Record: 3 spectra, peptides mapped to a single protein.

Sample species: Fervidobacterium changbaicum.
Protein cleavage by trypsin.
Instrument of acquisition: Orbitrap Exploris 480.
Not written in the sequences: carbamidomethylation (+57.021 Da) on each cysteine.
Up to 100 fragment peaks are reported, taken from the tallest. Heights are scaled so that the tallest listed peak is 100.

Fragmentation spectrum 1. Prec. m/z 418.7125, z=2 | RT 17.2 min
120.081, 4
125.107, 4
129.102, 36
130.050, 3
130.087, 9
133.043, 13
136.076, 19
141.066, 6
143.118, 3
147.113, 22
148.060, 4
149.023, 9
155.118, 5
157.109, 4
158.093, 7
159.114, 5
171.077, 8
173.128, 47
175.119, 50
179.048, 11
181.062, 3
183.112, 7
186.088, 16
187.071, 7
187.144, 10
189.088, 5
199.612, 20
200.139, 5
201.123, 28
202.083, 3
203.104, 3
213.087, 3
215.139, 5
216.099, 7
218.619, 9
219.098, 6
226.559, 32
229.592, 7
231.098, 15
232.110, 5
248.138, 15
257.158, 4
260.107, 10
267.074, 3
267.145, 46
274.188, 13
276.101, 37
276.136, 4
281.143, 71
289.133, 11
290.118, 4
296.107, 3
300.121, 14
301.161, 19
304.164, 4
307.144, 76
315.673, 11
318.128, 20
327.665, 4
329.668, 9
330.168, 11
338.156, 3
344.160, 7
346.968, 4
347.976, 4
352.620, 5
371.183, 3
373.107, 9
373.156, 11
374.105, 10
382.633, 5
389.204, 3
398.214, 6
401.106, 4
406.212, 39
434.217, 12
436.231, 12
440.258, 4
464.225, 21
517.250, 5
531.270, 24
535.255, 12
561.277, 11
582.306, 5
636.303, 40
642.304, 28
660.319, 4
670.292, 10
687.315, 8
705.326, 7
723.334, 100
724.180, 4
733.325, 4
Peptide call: ISTEVCK
Confidence in the match: 0.99
Marked peaks: 723.334 y6 | 307.144 y2 | 173.128 a2 | 636.303 y5 | 406.212 y3 | 129.102 y1-H2O | 201.123 b2 | 147.113 y1 | 318.128 int STE | 300.121 int STE-H2O | 133.043 C(cam) immonium | 535.255 y4 | 330.168 int TEV | 289.133 y2-H2O | 130.087 y1-NH3 | 705.326 y6-H2O | 183.112 b2-H2O | 517.250 y4-H2O | 290.118 y2-NH3

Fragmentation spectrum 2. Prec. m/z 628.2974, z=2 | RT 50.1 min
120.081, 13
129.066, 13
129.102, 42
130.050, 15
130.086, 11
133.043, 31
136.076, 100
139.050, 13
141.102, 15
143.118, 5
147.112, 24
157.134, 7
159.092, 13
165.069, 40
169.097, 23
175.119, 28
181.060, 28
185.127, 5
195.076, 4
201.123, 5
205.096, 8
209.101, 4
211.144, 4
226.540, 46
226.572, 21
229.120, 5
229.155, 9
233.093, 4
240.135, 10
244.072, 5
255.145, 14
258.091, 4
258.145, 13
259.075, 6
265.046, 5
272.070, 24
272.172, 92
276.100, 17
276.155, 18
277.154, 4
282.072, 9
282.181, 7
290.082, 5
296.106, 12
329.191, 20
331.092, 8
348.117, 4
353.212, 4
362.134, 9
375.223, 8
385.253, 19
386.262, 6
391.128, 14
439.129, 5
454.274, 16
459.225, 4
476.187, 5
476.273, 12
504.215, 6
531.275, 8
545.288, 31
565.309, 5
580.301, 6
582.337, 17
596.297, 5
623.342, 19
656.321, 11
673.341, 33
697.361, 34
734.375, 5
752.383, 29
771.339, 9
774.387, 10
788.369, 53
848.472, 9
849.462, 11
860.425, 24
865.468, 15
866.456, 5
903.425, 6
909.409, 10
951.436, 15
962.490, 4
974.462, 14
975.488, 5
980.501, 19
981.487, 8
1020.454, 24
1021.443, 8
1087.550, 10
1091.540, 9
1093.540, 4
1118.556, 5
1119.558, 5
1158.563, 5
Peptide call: M(ox)QDIEFTVEK
Confidence in the match: 0.99
Marked peaks: 129.102 y1-H2O | 752.383 y6 | 147.112 y1 | 980.501 y8 | 623.342 y5 | 276.155 y2 | 276.100 b2 | 865.468 y7 | 391.128 b3 | 120.081 F immonium | 258.145 y2-H2O | 476.273 y4 | 130.086 y1-NH3 | 375.223 y3 | 259.075 b2-NH3 | 504.215 b4 | 596.297 prec-CH4SO²⁺ | 734.375 y6-H2O | 258.091 b2-H2O | 962.490 y8-H2O

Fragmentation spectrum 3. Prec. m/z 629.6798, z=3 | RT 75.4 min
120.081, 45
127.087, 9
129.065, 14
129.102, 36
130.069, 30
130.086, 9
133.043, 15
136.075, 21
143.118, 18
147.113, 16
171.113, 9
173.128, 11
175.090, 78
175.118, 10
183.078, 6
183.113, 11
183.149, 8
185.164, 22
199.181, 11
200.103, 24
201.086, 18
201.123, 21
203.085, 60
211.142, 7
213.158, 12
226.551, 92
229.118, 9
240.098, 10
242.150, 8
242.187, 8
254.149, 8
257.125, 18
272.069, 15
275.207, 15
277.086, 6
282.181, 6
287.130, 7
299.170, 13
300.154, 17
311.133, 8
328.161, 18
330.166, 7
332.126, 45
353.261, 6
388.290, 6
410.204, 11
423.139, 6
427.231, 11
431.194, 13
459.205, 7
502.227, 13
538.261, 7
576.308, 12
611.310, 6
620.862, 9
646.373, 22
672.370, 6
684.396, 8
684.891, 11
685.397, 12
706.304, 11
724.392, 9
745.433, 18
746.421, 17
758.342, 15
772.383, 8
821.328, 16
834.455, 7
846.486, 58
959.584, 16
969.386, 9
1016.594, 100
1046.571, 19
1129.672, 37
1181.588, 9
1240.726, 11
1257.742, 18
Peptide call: MAEVAQQIGITVEELKK
Confidence in the match: 0.99
Marked peaks: 1016.594 y9 | 175.090 a2 | 203.085 b2 | 846.486 y7 | 332.126 b3 | 1129.672 y10 | 129.102 y1-H2O | 200.103 int AQ | 646.373 y5 | 201.123 int TV | 1257.742 y11 | 143.118 int VA-CO | 257.125 int QQ | 328.161 int AQQ | 201.086 int AE | 745.433 y6 | 300.154 int AEV | 959.584 y8 | 147.113 y1 | 275.207 y2 | 758.342 b7 | 502.227 b5 | 431.194 b4 | 299.170 int VAQ | 685.397 y12-NH3²⁺ iso1 | 1240.726 y11-NH3 | 684.891 y12-NH3²⁺ | 183.113 int TV-H2O | 427.231 int VAQQ | 173.128 int TV-CO | 130.086 y1-NH3 | 229.118 int EV | 620.862 y11-NH3²⁺ | 171.113 int VA | 242.187 int LK | 684.396 y12-H2O²⁺ | 242.150 int QI | 330.166 int TVE | 834.455 y15-NH3²⁺ | 459.205 int TVEE | 388.290 y3 | 183.078 int AE-H2O

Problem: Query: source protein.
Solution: Pyruvate, phosphate dikinase (CBS1_01605, A0ABX5QQD2).

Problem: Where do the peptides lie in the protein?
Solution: ISTEVCK (47-53), MQDIEFTVEK (324-333), MAEVAQQIGITVEELKK (640-656).

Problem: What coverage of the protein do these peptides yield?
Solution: Covered residues: 34/881 (4%).